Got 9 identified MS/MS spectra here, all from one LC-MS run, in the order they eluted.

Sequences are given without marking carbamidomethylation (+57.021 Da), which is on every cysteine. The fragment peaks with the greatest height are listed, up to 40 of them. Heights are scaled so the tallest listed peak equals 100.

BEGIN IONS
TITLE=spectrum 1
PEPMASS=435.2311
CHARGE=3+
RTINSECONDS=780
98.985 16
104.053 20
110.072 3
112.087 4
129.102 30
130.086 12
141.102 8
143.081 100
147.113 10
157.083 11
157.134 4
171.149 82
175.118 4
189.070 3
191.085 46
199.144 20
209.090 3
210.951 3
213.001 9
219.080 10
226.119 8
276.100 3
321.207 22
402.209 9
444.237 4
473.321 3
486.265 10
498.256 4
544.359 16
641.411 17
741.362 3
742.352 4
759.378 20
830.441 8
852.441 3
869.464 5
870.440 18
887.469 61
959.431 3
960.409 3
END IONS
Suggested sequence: VVSMGSTRPGANK
Posterior probability: 90%
PTMs: none
Calculated mass: 1302.6714 Da
Explained intensity: 58%
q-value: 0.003
Residues the ladder does not order: S3-M4, S6-R8, P9-N12
Peak identities: imm(M) 104.053, imm(R-NH3) 112.087, y1-H2O 129.102, y1-NH3 130.086, y1 147.113, a2 171.149, int. MG 189.070, int. SM-CO 191.085, b2 199.144, int. SM 219.080, int. PGA 226.119, int. SMG 276.100, y12 3+ 402.209, y9 2+ 444.237, y5 486.265, y8 830.441, y9-H2O 869.464, y9-NH3 870.440, y9 887.469

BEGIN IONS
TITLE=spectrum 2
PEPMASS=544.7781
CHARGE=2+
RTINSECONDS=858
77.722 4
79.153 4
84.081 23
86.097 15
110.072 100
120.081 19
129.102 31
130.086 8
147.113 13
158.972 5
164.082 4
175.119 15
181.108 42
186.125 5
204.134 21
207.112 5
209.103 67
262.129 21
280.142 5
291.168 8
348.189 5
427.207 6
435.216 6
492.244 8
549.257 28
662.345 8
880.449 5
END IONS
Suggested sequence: HAAFLGGSGSGK
Posterior probability: 99%
PTMs: none
Calculated mass: 1087.5411 Da
Explained intensity: 92%
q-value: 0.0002
Residues the ladder does not order: H1-A2
Peak identities: imm(K-NH3) 84.081, imm(L/I) 86.097, imm(H) 110.072, imm(F) 120.081, y1-H2O 129.102, y1-NH3 130.086, y1 147.113, a2 181.108, y2-H2O 186.125, y2 204.134, b2 209.103, b3-H2O 262.129, b3 280.142, y3 291.168, y4 348.189, b4 427.207, y5 435.216, y6 492.244, y7 549.257, y8 662.345, y10 880.449

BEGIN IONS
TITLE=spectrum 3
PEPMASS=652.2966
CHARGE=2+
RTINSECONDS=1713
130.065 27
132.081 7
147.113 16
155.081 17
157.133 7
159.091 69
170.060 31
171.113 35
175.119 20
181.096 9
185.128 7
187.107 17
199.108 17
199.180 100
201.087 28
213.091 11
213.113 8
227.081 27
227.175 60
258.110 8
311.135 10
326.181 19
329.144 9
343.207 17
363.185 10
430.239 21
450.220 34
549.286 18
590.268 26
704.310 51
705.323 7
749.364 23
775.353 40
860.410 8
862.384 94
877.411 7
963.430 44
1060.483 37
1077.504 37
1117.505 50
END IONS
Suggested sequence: WGPTSANCSPAR
Posterior probability: 99%
PTMs: only the fixed ones
Calculated mass: 1302.5775 Da
Explained intensity: 52%
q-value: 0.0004
Protein match: Putative NADH dehydrogenase/NAD(P)H nitroreductase HYPDE_41503 (HYPDE_41503, N0BAD3)
Position in protein: 42-53
Residues the ladder does not order: P10-A11
Peak identities: int. GP 155.081, imm(W) 159.091, int. PT-CO 171.113, y1 175.119, int. PT-H2O 181.096, int. PT 199.108, y3-NH3 326.181, y3 343.207, y4 430.239, y5 590.268, y6 704.310, y7 775.353, y8 862.384, y9 963.430, y10 1060.483, y11 1117.505

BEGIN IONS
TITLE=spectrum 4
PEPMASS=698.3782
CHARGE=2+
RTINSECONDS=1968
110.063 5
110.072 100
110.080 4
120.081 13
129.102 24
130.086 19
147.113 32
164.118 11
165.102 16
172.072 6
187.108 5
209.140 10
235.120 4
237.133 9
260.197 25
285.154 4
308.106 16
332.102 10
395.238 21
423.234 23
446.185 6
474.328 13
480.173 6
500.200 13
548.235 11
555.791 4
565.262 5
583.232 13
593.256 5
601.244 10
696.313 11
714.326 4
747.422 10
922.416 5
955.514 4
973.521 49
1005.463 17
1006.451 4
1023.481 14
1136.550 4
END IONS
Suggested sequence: VSVHPESGETILK
Posterior probability: 99%
PTMs: none
Calculated mass: 1394.7405 Da
Explained intensity: 74%
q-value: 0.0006
Protein match: Elongation factor G (fusA, N0B7G1)
Position in protein: 444-456
Residues the ladder does not order: V1-S2, P5-E6, S7-E9
Peak identities: imm(H) 110.072, y1-H2O 129.102, y1-NH3 130.086, y1 147.113, b2 187.108, int. VH-CO 209.140, int. HP 235.120, int. VH 237.133, y2 260.197, a4 395.238, b4 423.234, y4 474.328, int. PESGE 500.200, y10 2+ 555.791, int. PESGET 601.244, y7 747.422, b9 922.416, y9-H2O 955.514, y9 973.521, b10-H2O 1005.463, b10 1023.481, b11 1136.550

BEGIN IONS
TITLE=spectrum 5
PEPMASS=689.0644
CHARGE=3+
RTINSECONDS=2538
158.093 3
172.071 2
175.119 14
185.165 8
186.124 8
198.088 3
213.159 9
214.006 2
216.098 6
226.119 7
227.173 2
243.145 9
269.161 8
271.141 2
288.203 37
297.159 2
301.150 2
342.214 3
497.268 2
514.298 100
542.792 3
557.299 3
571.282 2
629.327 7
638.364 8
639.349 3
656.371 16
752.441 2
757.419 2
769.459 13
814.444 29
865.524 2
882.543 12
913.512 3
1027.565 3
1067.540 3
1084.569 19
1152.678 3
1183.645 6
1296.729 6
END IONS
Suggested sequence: AGSVNKVILVGNVGKDPEIR
Posterior probability: 99%
PTMs: none
Calculated mass: 2064.1691 Da
Explained intensity: 93%
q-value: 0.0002
Residues the ladder does not order: A1-S3, V4-K6, G11-N12, P17-E18
Peak identities: y1-NH3 158.093, int. GN 172.071, y1 175.119, int. VI-CO 185.165, int. GK 186.124, b3-H2O 198.088, int. VI 213.159, b3 216.098, int. IL 227.173, int. NK 243.145, int. VGN 271.141, y2 288.203, b4-H2O 297.159, int. SVN 301.150, int. VNK 342.214, y4-NH3 497.268, y4 514.298, y10 2+ 542.792, b6 557.299, y5 629.327, b7-H2O 638.364, b7-NH3 639.349, b7 656.371, y6 757.419, b8 769.459, y7 814.444, b9-NH3 865.524, b9 882.543, y8 913.512, y10-NH3 1067.540, y10 1084.569, b12 1152.678, y11 1183.645, y12 1296.729

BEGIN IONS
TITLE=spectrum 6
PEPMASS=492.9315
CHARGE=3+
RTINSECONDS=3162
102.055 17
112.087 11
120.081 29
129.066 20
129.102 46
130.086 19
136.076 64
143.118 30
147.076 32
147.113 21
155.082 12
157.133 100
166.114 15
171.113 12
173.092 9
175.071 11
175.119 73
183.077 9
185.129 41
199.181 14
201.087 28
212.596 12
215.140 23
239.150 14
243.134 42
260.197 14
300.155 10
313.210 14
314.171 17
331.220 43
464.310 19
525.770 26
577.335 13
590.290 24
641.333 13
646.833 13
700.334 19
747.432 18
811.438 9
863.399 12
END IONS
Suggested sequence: ALIEAVYAEADRR
Posterior probability: 90%
PTMs: none
Calculated mass: 1475.7732 Da
Explained intensity: 67%
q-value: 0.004
Residues the ladder does not order: A1-L2, A5-D11
Peak identities: imm(E) 102.055, imm(R-NH3) 112.087, imm(Y) 136.076, int. AV-CO 143.118, a2 157.133, y2 2+ 166.114, int. AV 171.113, int. EA-CO 173.092, y1 175.119, int. EA-H2O 183.077, b2 185.129, int. EA 201.087, int. IE-CO 215.140, int. IE 243.134, int. EAV 300.155, y2-H2O 313.210, int. IEA 314.171, y2 331.220, y9 2+ 525.770, y10 2+ 590.290, y11 2+ 646.833, y6-NH3 700.334, y7-NH3 863.399

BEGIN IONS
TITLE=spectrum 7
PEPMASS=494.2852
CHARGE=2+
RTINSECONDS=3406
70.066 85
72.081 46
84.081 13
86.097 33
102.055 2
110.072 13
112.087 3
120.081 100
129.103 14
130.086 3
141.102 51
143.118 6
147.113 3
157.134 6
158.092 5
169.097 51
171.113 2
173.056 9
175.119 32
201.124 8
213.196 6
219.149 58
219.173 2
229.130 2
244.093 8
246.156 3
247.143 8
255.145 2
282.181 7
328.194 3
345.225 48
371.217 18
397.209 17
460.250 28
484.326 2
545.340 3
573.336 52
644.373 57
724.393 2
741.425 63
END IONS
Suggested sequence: VFPAIDVAR
Posterior probability: 99%
PTMs: none
Calculated mass: 986.5549 Da
Explained intensity: 89%
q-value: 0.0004
Protein match: Transcription termination factor Rho (rho, N0BBI6)
Position in protein: 354-362
Residues the ladder does not order: V1-F2
Peak identities: imm(P) 70.066, imm(V) 72.081, imm(L/I) 86.097, imm(R-NH3) 112.087, imm(F) 120.081, int. PA-CO 141.102, int. VA-CO 143.118, y1-NH3 158.092, int. PA 169.097, int. VA 171.113, y1 175.119, a2 219.149, b2-H2O 229.130, y2 246.156, b2 247.143, int. PAI 282.181, y3-NH3 328.194, y3 345.225, y7 2+ 371.217, int. PAID 397.209, y4 460.250, y5 573.336, y6 644.373, y7 741.425

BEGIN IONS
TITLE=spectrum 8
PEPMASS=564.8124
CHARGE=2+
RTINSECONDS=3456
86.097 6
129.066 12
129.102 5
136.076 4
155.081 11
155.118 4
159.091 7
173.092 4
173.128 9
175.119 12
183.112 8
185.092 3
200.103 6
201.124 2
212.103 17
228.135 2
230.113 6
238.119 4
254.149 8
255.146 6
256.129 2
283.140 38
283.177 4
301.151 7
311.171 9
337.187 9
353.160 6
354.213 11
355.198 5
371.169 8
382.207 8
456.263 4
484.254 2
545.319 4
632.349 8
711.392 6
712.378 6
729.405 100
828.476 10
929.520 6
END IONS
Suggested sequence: AGATVPSWLAR
Posterior probability: 99%
PTMs: none
Calculated mass: 1127.6087 Da
Explained intensity: 81%
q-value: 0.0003
Residues the ladder does not order: A1-G2, W8-A10
Peak identities: imm(L/I) 86.097, b2 129.066, int. AT-H2O 155.081, imm(W) 159.091, int. AT 173.092, int. TV-CO 173.128, y1 175.119, int. TV-H2O 183.112, int. PS 185.092, b3 200.103, int. TV 201.124, int. GAT-H2O 212.103, int. GAT 230.113, b4-H2O 283.140, b4 301.151, int. PSW-H2O 353.160, int. PSW 371.169, b5-H2O 382.207, y8-H2O 2+ 456.263, int. PSWL 484.254, y4 545.319, y5 632.349, y6-H2O 711.392, y6-NH3 712.378, y6 729.405, y7 828.476, y8 929.520

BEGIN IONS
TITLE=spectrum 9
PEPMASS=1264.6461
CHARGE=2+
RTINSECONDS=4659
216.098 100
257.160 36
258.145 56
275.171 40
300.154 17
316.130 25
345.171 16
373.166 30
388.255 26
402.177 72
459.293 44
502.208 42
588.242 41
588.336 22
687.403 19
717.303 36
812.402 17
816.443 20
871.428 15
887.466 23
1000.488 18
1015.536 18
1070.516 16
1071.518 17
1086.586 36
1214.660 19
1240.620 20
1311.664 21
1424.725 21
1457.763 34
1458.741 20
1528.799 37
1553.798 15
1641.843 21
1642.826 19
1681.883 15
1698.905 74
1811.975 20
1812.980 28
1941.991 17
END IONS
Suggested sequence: SQWWEIGLANEKAQAEVEAIQK
Posterior probability: 99%
PTMs: none
Calculated mass: 2527.2707 Da
Explained intensity: 79%
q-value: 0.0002
Residues the ladder does not order: S1-Q2, W4-E5, G7-L8, N10-E11, Q14-A15, Q21-K22
Peak identities: b2 216.098, y2-H2O 257.160, y2-NH3 258.145, y2 275.171, int. EIG 300.154, int. WE 316.130, int. WW-CO 345.171, int. WW 373.166, y3 388.255, b3 402.177, y4 459.293, int. WWE 502.208, y5 588.336, y6 687.403, b5 717.303, b14-H2O 2+ 812.402, y7 816.443, b8 1000.488, y9 1015.536, b9 1071.518, y10 1086.586, y11 1214.660, y13 1457.763, y14 1528.799, y16-NH3 1681.883, y16 1698.905, y17 1811.975, y17 iso1 1812.980

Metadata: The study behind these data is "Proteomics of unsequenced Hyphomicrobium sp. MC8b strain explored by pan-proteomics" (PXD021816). Derived from Hyphomicrobium sp. MC8b. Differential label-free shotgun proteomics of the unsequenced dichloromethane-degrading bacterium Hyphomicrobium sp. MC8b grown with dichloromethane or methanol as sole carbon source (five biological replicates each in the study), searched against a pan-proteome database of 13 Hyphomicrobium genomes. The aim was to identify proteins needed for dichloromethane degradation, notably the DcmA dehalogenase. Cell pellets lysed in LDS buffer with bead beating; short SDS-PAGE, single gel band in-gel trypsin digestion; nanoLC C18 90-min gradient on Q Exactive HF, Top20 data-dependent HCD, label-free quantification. Conditions of this sample: strain: MC8b; material: cells; medium: mineral minimal medium; time: exponential phase; genome: PRJEB40967. The protein sample was treated with trypsin for digestion. Instrument: Q Exactive HF.